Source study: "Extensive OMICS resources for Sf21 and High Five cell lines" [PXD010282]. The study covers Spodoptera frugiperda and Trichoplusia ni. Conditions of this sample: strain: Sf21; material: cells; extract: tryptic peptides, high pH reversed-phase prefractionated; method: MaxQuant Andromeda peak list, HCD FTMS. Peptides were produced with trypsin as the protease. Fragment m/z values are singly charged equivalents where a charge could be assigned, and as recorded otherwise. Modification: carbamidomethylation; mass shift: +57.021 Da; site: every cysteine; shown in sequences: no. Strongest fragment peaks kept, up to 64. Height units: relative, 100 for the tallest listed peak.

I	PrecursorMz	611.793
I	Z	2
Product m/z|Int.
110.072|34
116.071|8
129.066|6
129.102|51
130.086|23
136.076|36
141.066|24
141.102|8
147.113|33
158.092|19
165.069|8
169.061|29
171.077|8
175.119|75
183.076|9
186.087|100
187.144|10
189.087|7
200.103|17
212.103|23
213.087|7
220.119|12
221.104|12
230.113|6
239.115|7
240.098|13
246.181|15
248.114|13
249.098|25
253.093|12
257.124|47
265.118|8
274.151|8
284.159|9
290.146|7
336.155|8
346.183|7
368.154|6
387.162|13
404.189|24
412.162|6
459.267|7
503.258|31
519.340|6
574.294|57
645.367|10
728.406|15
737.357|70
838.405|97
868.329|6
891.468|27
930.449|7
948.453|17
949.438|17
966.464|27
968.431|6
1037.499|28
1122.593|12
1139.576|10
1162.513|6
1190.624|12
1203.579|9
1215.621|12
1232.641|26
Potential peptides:
1. ANAQTYAVNDR - 99%
Calculated monoisotopic mass: 1221.5738 Da
Matched intensity: 60%
Bond coverage: 9 of 10
Precursor neutral mass: 1221.571 Da
Termini: one end was not made by the enzyme
Residues whose order the peaks leave open: A1-N2
Peak identities: b2+ at 186.09, y7+ at 838.41, y1+ at 175.12, y6+ at 737.36, y5+ at 574.29, b3+ at 257.12, imm Y at 136.08, y4+ at 503.26, b2-NH3+ at 169.06, y9+ at 1037.50, y8+ at 966.46, y3+ at 404.19, QT-H2O internal at 212.10, a2+ at 158.09, y8-NH3+ at 949.44, AQ internal at 200.10, y8-H2O+ at 948.45, y3-NH3+ at 387.16, b3-NH3+ at 240.10, TYA internal at 336.16, TY internal at 265.12, b3-H2O+ at 239.12, y2+ at 290.15, QT internal at 230.11, b4-NH3+ at 368.15